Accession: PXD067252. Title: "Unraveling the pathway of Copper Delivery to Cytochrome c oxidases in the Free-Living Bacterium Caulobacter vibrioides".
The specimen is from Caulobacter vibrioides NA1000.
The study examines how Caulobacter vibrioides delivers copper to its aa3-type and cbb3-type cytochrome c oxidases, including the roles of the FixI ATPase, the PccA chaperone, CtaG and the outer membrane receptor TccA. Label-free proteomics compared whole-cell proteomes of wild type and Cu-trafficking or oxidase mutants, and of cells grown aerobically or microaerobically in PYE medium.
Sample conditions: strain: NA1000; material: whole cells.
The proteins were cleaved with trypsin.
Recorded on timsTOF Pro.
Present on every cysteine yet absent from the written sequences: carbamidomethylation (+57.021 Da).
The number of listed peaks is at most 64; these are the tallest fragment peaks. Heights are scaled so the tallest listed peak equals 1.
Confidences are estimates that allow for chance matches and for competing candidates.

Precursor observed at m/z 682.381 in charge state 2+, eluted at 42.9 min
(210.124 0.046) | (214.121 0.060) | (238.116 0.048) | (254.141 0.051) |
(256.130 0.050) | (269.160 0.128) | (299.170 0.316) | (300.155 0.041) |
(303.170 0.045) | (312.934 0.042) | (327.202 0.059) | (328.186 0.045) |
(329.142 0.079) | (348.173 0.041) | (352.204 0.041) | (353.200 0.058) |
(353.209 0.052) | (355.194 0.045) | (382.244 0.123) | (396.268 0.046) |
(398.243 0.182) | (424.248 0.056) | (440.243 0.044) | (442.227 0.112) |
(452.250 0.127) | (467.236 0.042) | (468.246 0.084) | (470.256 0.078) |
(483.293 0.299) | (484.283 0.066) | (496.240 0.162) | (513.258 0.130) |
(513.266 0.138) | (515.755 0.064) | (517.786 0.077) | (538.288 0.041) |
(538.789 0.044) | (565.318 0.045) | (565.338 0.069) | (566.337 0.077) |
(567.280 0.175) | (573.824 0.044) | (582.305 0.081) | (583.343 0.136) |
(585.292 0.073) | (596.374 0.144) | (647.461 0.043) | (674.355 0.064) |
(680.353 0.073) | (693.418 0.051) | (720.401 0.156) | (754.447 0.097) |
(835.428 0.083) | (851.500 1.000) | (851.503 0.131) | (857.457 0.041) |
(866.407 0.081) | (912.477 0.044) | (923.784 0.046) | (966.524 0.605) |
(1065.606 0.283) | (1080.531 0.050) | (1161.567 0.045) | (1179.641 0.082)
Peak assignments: 269.160 -> y2 +HL, 382.244 -> y3 +I, 483.293 -> y4 +T, 596.374 -> y5 +I, 754.447 -> y7 +SA, 851.500 -> y8 +P, 966.524 -> y9 +D, 1065.606 -> y10 +V, 1179.641 -> y11 +N, 299.170 -> b3 +ALN, 398.243 -> b4 +V, 513.266 -> b5 +D, 496.240 -> b5-NH3, 256.130 -> internal-PSA, 327.202 -> internal-LNV, 442.227 -> internal-LNVD, 583.343 -> internal-PSAITI
Ranking:
* ALNVDPSAITIHL: 99%
Elemental formula: C61H102N16O19
Matched intensity: 56%
Bond coverage: 9 of 12
Protein: Membrane-bound aldehyde dehydrogenase, large subunit (CCNA_02352, A0A0H3CA84)
Residues: 380-392
Peptide ends: one end was not made by the enzyme